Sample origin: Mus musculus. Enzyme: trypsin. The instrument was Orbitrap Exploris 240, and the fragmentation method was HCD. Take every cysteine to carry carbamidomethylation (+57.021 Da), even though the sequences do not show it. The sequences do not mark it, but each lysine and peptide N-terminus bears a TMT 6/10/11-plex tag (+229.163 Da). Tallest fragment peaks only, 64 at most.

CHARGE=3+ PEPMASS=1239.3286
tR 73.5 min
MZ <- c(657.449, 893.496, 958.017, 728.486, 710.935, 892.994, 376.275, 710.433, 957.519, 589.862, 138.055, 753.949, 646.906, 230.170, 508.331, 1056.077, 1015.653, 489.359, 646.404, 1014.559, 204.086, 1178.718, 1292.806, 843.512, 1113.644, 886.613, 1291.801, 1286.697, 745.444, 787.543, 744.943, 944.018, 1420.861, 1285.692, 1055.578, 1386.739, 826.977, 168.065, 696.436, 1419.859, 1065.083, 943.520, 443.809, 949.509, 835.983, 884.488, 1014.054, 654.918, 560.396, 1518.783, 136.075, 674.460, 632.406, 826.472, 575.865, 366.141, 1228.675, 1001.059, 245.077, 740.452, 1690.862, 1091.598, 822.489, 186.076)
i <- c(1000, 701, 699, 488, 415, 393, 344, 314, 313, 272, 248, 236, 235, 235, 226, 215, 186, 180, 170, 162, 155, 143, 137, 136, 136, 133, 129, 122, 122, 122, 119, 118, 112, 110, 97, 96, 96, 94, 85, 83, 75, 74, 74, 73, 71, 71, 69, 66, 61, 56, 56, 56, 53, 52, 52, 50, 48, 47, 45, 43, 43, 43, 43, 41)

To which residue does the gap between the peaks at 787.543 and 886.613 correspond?
The step is 99.070; valine (V) has residue mass 99.068 and matches it.

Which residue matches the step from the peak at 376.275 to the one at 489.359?
That is a gap of 113.084, so it matches leucine or isoleucine (L/I) (residue mass 113.084).

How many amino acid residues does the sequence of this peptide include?
Number of residues: 28.

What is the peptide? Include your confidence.
SKIVEYLQSYDEITAMTGDGVNDAPALK
Confidence: high

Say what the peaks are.
mz,ion
136.075,Imm-Y
230.170,whole tag
245.077,int DE
376.275,y1
443.809,b4²⁺
489.359,y2
508.331,b5²⁺
560.396,y3
589.862,b6²⁺
646.404,b7²⁺
646.906,b7²⁺ 13C
657.449,y4
674.460,b2
710.433,b8²⁺
710.935,b8²⁺ 13C
728.486,y5
744.943,b9-H2O²⁺
745.444,b9-H2O²⁺ 13C
753.949,b9²⁺
787.543,b3
843.512,y6
884.488,b11-NH3²⁺
886.613,b4
892.994,b11²⁺
893.496,b11²⁺ 13C
957.519,b12²⁺
958.017,b12²⁺ 13C
1014.054,b13²⁺
1014.559,b13²⁺ 13C
1015.653,b5
1055.578,b14-H2O²⁺
1056.077,b14-NH3²⁺
1113.644,y9
1178.718,b6
1228.675,y10
1285.692,y11
1286.697,y11 13C
1291.801,b7
1292.806,b7 13C
1386.739,y12
1419.859,b8
1420.861,b8 13C

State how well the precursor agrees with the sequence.
Since the calculated m/z is 1239.3284, the error works out to +0.1 ppm.

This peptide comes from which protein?
Sarcoplasmic/endoplasmic reticulum calcium ATPase 1 (Atp2a1, Q8R429), residues 685 to 712.